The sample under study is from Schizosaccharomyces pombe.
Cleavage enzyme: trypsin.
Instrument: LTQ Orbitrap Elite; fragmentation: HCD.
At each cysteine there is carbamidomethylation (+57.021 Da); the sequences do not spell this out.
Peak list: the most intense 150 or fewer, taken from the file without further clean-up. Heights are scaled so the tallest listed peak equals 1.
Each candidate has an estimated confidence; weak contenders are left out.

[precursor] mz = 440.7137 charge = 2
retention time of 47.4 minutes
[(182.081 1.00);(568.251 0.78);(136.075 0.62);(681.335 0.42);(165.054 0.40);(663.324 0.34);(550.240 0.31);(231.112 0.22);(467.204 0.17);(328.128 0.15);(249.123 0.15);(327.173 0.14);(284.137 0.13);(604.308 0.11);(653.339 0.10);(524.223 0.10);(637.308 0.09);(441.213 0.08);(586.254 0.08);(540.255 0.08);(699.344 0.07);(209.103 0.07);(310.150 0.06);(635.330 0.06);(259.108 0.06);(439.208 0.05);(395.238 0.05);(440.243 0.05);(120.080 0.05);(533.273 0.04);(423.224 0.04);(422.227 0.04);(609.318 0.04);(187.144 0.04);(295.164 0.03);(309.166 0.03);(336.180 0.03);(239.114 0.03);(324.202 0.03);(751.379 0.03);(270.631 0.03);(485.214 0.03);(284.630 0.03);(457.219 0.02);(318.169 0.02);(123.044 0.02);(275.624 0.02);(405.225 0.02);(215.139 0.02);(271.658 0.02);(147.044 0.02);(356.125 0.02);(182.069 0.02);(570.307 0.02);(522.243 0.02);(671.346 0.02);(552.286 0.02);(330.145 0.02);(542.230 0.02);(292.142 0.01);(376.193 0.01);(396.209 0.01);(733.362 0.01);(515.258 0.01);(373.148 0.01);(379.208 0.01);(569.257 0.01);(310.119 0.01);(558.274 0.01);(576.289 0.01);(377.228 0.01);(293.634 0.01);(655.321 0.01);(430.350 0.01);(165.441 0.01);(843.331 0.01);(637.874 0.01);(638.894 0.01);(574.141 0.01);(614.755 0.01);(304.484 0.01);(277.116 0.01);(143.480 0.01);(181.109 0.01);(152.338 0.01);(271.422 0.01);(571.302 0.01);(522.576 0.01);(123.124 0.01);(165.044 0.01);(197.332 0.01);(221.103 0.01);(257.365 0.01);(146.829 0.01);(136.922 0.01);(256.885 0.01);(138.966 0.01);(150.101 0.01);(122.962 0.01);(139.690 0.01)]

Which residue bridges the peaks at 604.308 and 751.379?
The two peaks differ by 147.071; this matches phenylalanine (F), residue mass 147.068.

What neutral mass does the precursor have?
879.413 Da, i.e. (m/z − 1.00728) × 2.

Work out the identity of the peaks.
y1 182.081, y2 295.164, y3 396.209, y4 533.273, y5 604.308, y6 751.379, y6(2+) 376.193, b2 277.116, b4 485.214, b5 586.254, b5(2+) 293.634, b6 699.344, y4-18 515.258, y6-18 733.362, b2-18 259.108, b3-18 330.145, b4-18 467.204, b5-18 568.251, b5-18(2+) 284.630, b6-18 681.335, a2 249.123, a4 457.219, a6 671.346, int. AH-28 181.109, int. TL-28 187.144, int. AH 209.103, int. TL 215.139, int. HT-18 221.103, int. HT 239.114, int. AHT-18 292.142, int. AHT 310.150, immonium F 120.080, immonium Y 136.075, b5-18 iso1 569.257

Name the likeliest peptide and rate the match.
EFAHTLY
Assignment confidence: 99%

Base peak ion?
Peak at m/z 182.081, assigned y1: the last residue (Y), charge 1+.

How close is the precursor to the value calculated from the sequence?
The error is +0.2 ppm, given a calculated m/z of 440.7136.